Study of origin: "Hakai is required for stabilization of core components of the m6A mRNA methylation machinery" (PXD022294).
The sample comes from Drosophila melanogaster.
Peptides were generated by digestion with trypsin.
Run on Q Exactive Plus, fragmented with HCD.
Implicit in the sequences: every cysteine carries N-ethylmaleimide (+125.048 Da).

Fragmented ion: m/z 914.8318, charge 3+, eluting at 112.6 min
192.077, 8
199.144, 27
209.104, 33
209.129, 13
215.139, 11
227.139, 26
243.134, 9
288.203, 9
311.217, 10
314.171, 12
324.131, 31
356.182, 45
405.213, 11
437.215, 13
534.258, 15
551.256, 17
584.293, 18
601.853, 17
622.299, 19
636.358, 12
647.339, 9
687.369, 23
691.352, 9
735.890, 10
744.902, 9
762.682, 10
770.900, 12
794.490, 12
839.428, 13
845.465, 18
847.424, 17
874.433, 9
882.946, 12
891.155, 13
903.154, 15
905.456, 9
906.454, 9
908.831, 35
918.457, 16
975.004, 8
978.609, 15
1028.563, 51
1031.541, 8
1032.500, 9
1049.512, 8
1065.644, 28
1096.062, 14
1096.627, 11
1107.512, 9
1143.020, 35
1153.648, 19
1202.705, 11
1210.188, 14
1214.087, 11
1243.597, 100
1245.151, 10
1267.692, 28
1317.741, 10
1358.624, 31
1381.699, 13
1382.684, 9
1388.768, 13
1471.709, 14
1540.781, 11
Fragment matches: 209.10 b_2+, 215.14 int LE-CO, 243.13 int LE, 311.22 y_3+, 324.13 b_3+, 437.22 b_4+, 551.26 b_5+, 601.85 y_11++, 687.37 b_6+, 770.90 b_14++, 794.49 y_7+, 839.43 b_15++, 845.47 y_23+++, 874.43 b_16-NH3++, 882.95 b_16++, 891.16 y_24+++, 908.83 precursor-H2O+++, 918.46 b_17++, 975.00 b_18++, 978.61 y_9+, 1028.56 y_19++, 1031.54 b_19++, 1065.64 y_10+, 1096.06 b_20++, 1096.63 y_20++, 1153.65 y_21++, 1202.71 y_11+, 1210.19 y_22++, 1245.15 b_23++, 1267.69 y_23++, 1317.74 y_12+, 1388.77 y_13+, 1540.78 b_14+
Suggested sequence: AHDLNK[Label:13C(6)15N(2)]PESQILADHSALLEQLGVK[Label:13C(6)15N(2)] (prob. 0.99)
Modified residues: a heavy SILAC label on K6 and a heavy SILAC label on K25
Calculated monoisotopic mass: 2741.4683 Da
Precursor error: +1.9 ppm
Matched intensity: 50%
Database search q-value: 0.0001
Taxon: Drosophila melanogaster
Measured neutral mass: 2741.474 Da
Stretches of unproven order: P7-L12, Q21-L22, V24-K25